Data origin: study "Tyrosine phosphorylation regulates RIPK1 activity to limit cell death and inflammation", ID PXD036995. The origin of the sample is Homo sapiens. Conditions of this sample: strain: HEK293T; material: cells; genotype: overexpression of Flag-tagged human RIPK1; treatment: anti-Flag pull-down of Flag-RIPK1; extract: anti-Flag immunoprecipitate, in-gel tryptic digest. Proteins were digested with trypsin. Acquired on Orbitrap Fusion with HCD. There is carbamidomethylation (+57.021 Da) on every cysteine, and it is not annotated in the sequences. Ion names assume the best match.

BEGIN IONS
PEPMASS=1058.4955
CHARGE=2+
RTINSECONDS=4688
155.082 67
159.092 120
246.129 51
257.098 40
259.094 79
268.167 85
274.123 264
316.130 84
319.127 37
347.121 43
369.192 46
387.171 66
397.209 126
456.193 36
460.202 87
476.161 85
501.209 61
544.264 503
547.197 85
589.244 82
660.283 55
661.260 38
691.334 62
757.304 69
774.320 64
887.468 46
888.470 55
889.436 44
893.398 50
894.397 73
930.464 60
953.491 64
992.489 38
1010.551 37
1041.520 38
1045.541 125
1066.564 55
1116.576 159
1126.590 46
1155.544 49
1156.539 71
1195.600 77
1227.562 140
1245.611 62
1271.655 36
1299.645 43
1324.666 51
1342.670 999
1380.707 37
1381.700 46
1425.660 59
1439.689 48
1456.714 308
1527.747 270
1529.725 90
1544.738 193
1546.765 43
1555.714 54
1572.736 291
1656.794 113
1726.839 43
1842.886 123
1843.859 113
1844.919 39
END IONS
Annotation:
544.264	y5
691.334	y6
889.436	y8
1045.541	y9
1116.576	y10
1245.611	y11
1342.670	y12
1456.714	y13
1527.747	y14
1656.794	y15
1842.886	y16
274.123	b2
460.202	b3
589.244	b4
660.283	b5
774.320	b6
1227.562	b10
1425.660	b12
1572.736	b13
259.094	y2-H2O
1324.666	y12-H2O
1439.689	y13-NH3
757.304	b6-NH3
1555.714	b13-NH3
246.129	a2
1544.738	a13
155.082	int(PG)
268.167	int(PGI)
316.130	int(WE)
347.121	int(CW)
387.171	int(WEA)
397.209	int(PGIE)
476.161	int(CWE)
501.209	int(WEAN)
547.197	int(CWEA)
159.092	W immonium
Peptide: LCWEANPEARPTFPGIEE (99%)
PTMs: only the fixed ones
Formula: C94H138N24O30S
Calculated monoisotopic mass: 2114.9731 Da
Precursor mass error: +1.6 ppm
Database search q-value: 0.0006
Species: Homo sapiens
Precursor neutral mass: 2114.976 Da
Specificity: one end was not made by the enzyme
Residues the ladder does not order: L1-C2, P11-T12, P14-E18